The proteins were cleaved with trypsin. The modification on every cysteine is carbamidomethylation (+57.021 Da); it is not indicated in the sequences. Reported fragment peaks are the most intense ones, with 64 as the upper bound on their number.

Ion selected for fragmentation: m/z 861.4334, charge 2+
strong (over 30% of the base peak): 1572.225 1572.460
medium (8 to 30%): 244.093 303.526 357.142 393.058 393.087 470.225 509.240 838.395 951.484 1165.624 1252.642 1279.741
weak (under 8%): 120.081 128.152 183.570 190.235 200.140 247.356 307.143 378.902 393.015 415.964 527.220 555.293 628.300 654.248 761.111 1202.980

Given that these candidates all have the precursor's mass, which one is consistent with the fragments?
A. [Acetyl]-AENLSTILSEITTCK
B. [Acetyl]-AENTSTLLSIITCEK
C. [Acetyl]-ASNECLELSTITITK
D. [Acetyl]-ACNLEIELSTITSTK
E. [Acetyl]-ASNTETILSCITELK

A, [Acetyl]-AENLSTILSEITTCK.

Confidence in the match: very strong
Ions assigned:
307.143	y2
357.142	b3
470.225	b4
509.240	y4
838.395	y7
951.484	y8
1165.624	y10
1252.642	y11